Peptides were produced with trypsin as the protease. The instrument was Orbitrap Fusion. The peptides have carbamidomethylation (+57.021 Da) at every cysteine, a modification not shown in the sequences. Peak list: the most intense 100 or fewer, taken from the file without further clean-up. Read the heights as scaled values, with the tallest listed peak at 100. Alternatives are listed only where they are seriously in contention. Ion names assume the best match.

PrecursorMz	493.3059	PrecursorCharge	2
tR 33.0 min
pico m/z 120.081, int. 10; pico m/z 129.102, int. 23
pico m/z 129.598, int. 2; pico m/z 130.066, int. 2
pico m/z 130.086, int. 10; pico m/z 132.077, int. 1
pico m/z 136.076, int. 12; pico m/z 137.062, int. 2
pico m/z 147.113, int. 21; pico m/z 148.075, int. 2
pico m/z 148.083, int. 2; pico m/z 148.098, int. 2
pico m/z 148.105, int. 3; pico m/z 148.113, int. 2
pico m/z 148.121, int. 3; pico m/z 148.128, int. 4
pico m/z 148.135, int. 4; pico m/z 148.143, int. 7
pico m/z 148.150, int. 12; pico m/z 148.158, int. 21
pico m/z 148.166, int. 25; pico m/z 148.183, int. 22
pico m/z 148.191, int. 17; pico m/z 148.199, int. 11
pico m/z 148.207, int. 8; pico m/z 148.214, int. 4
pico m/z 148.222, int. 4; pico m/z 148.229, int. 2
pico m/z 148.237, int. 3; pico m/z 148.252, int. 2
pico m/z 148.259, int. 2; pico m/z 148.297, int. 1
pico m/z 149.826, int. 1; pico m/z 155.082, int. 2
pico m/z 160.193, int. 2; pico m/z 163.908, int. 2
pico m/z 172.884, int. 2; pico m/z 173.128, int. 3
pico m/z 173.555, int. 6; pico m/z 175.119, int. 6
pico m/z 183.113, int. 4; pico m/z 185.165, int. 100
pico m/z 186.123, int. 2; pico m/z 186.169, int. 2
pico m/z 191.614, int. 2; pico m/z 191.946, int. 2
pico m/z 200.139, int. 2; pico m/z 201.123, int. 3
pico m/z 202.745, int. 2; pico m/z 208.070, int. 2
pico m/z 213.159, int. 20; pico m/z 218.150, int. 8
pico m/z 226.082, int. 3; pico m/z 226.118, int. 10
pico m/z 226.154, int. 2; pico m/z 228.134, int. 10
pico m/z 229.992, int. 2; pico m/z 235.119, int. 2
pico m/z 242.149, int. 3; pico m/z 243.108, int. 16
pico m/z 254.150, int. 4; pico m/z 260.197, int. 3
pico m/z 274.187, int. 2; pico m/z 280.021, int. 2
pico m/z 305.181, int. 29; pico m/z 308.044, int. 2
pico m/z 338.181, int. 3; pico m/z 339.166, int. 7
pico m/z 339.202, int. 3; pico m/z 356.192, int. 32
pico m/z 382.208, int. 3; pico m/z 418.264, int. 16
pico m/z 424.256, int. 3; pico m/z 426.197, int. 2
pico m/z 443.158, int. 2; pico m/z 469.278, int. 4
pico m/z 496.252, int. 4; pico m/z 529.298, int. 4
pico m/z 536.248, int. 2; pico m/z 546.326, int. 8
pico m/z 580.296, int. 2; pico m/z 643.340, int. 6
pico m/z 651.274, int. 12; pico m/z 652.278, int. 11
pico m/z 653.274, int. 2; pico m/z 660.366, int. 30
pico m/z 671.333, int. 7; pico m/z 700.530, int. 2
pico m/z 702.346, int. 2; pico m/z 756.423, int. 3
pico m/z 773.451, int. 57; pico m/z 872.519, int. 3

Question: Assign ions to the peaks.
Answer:
m/z 129.102: y1-18
m/z 130.086: y1-17
m/z 147.113: y1
m/z 185.165: a2
m/z 186.169: a2 isotope
m/z 200.139: y2-18
m/z 201.123: y2-17
m/z 213.159: b2
m/z 218.150: y2
m/z 228.134: int(LN)
m/z 242.149: int(QL)
m/z 243.108: int(NQ)
m/z 305.181: y3
m/z 356.192: int(LNQ)
m/z 418.264: y4
m/z 469.278: int(LNQL)
m/z 529.298: y5-17
m/z 546.326: y5
m/z 643.340: y6-17
m/z 660.366: y6
m/z 756.423: y7-17
m/z 773.451: y7
m/z 872.519: y8

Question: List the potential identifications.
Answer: LVLNQLSAK
Est. probability: 0.99